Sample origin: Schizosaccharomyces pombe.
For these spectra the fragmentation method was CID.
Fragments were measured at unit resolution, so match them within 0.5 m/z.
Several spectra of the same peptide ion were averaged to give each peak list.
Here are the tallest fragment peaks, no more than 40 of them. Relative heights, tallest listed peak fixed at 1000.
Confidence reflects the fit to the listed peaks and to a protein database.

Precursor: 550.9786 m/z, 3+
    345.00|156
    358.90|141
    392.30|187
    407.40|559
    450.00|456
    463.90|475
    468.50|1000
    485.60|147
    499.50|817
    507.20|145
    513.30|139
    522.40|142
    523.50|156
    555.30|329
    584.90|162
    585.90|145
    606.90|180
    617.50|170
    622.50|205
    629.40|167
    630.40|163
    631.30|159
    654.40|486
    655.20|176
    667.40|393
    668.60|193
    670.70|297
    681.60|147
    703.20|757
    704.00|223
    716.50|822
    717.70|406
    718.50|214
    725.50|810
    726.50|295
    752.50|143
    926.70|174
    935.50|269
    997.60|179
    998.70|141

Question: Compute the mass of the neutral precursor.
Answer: Mass (neutral) 1649.914 Da, computed as (m/z − 1.00728) × 3.

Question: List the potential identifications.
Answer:
#1 FVERLAPIAVYTSGK [0.99]

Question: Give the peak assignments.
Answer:
b6 2+ 358.90
y4 392.30
b7 2+ 407.40
b8 2+ 463.90
y9 2+ 468.50
b9 2+ 499.50
y5 555.30
y12-H2O 2+ 629.40
y6 654.40
y13 2+ 703.20
b6 716.50
y7 725.50
y7 M+1 726.50
y14 2+ 752.50
b8 926.70
y9 935.50
b9 997.60
b9 M+1 998.70

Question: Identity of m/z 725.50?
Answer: The peak at m/z 725.50 is the ion y7, which here means the last 7 residues (AVYTSGK), charge 1+.

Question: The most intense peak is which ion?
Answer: m/z 468.50 is y9 2+: the last 9 residues (PIAVYTSGK), charge 2+.